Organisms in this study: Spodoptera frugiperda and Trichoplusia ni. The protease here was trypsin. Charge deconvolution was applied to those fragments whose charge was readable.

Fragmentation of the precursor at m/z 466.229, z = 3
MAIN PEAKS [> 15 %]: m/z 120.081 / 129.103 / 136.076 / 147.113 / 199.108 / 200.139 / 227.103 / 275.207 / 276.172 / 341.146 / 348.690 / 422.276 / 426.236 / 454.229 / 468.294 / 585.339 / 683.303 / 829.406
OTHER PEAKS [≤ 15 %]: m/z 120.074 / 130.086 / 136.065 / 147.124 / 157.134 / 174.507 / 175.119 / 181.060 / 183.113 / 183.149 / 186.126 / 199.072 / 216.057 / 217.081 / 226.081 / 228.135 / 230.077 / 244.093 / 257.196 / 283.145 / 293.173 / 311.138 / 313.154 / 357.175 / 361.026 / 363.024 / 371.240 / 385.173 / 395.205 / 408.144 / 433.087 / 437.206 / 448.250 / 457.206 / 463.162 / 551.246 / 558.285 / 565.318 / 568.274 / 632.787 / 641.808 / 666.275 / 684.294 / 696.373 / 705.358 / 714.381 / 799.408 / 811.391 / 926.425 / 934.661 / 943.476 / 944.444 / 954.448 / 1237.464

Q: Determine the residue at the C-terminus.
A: Residue: lysine (K).

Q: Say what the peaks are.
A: 147.113: y1 +K, 275.207: y2 +K, 422.276: y3 +F, 585.339: y4 +Y, 293.173: y4²⁺, 714.381: y5 +E, 829.406: y6 +D, 227.103: b2 +PE, 341.146: b3 +N, 454.229: b4 +L, 568.274: b5 +N, 683.303: b6 +D, 129.103: y1-H2O, 130.086: y1-NH3, 257.196: y2-H2O, 696.373: y5-H2O, 348.690: y5-H2O²⁺, 811.391: y6-H2O, 926.425: y7-NH3, 641.808: y10-NH3²⁺, 437.206: b4-NH3, 551.246: b5-NH3, 666.275: b6-NH3, 199.108: a2, 313.154: a3, 426.236: a4, 200.139: NL-CO internal, 226.081: EN-H2O internal, 228.135: NL internal, 230.077: ND internal, 244.093: EN internal, 276.172: FK internal, 283.145: YF-CO internal, 311.138: YF internal, 357.175: ENL internal, 457.206: NLND internal, 120.081: immonium F, 136.076: immonium Y

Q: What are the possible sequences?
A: PENLNDEYFKK
Match probability: 0.99

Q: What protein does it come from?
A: Large ribosomal subunit protein eL6 (LOC113503104, A0A7E5WJ27, Trichoplusia ni), residues 186 to 196.

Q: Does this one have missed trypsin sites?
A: 1 in total, after K10.